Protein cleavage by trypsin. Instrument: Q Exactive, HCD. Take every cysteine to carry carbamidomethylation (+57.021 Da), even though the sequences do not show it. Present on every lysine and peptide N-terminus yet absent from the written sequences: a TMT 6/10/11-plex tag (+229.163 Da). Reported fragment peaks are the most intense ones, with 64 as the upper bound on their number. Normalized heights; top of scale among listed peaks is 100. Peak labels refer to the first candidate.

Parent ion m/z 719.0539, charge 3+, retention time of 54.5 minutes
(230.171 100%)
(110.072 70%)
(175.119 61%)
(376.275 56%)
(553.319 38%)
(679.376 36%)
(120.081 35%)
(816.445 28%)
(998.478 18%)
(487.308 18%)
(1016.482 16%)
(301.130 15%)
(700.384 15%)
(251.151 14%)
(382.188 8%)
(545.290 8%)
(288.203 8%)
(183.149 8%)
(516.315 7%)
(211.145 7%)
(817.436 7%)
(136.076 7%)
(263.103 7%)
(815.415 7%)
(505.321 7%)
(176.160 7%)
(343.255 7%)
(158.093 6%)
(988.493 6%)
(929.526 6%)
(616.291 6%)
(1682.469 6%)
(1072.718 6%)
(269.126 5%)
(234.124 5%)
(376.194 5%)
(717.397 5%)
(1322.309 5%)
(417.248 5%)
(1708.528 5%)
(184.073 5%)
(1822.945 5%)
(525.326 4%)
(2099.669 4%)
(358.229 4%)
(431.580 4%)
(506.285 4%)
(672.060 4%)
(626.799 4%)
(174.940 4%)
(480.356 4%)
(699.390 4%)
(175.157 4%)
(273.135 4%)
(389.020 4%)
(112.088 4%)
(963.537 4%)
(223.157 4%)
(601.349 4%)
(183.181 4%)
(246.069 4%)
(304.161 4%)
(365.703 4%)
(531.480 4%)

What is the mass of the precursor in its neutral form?
Using (m/z − 1.00728) × 3, the mass is 2154.140 Da.

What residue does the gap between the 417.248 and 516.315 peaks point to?
The interval measures 99.067 and matches valine (V), residue mass 99.068.

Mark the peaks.
175.119 (y1), 304.161 (y2), 417.248 (y3), 516.315 (y4), 679.376 (y5), 816.445 (y6), 929.526 (y7), 553.319 (b3), 700.384 (b4), 815.415 (b5), 1016.482 (b8), 158.093 (y1-17), 998.478 (b8-18), 525.326 (a3), 988.493 (a8), 183.149 (internal PI-28), 211.145 (internal PI), 223.157 (internal LH-28), 251.151 (internal LH), 263.103 (internal FD), 273.135 (internal HY-28), 301.130 (internal HY), 110.072 (imm(H)), 112.088 (imm(R-17)), 120.081 (imm(F)), 136.076 (imm(Y)), 230.171 (intact tag)

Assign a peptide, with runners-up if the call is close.
PPEFDGGSPILHYVLER
Estimated confidence: confident